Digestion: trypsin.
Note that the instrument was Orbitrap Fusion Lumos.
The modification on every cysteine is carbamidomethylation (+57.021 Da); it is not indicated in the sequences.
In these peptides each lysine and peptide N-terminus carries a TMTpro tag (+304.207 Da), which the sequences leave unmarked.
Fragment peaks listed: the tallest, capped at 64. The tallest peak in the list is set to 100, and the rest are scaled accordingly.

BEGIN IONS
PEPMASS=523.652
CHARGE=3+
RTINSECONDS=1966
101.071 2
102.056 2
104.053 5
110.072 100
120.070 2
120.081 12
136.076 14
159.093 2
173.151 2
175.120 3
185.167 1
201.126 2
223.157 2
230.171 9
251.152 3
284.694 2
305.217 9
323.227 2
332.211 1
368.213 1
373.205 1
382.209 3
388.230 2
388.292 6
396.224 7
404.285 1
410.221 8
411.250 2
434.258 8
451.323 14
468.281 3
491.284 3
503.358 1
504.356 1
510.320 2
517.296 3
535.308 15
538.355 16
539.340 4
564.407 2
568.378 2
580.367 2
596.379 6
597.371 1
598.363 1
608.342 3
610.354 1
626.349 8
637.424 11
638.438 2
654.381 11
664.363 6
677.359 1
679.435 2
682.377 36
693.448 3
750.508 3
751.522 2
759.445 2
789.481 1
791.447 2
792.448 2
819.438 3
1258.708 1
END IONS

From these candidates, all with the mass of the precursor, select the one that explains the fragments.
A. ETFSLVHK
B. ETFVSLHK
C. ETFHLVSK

ETFHLVSK, labeled C. Number of matched b and y ions: 4 for A, 4 for B and 9 for C.

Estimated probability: 99%
Peak identities:
immonium H	110.072
b3	682.377
y2	538.355
b2	535.308
y1	451.323
immonium F	120.081
a3	654.381
y3	637.424
intact tag	305.217
b4^2+	410.221
b1	434.258
b3-H2O	664.363
y4	750.508
b4	819.438
HL internal	251.152
b2-H2O	517.296
HL-CO internal	223.157
immonium E	102.056
a4 13C	792.448
a4	791.447